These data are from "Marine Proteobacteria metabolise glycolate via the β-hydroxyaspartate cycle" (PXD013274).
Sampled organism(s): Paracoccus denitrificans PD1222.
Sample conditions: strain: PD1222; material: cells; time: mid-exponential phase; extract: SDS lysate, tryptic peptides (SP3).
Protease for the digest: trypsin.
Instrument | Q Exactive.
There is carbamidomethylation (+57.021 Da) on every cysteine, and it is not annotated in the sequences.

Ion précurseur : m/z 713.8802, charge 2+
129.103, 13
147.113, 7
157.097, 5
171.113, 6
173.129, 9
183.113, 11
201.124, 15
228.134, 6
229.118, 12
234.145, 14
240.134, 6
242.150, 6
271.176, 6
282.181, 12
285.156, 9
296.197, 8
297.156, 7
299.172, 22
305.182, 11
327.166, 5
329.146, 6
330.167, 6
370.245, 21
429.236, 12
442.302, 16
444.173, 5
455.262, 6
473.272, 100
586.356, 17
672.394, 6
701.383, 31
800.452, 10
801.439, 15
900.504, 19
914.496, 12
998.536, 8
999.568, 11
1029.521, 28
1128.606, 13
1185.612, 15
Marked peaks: 147.113 [y1 +K] | 234.145 [y2 +S] | 305.182 [y3 +A] | 473.272 [y5 +PA] | 586.356 [y6 +I] | 701.383 [y7 +D] | 800.452 [y8 +V] | 914.496 [y9 +N] | 1029.521 [y10 +D] | 1185.612 [y12 +GV] | 242.150 [b3 +AGI] | 299.172 [b4 +G] | 129.103 [y1-H2O] | 455.262 [y5-H2O] | 271.176 [a4] | 157.097 [int(GV)] | 171.113 [int(GI)] | 228.134 [int(GIG)] | 229.118 [int(DI)] | 240.134 [int(PAA)] | 282.181 [int(IPA)] | 327.166 [int(PAAS)] | 329.146 [int(VDN)] | 444.173 [int(DNVD)]
Candidate: AGIGVDNVDIPAASK (prob. 99%)
Mods: none | Elemental formula: C61H103N17O22 | Theoretical neutral mass: 1425.7464 Da | Explained intensity: 66% | Protein match: D-3-phosphoglycerate dehydrogenase (Pden_0814, A1B082) | Location: 73-87 | Organism: Paracoccus denitrificans
Probable co-eluting peptide: VTVEVVETEPVVK (2+), giving 201.124 [b2] | 429.236 [b4] | 442.302 [y4] | 672.394 [y6] | 801.439 [y7] | 900.504 [y8] | 999.568 [y9]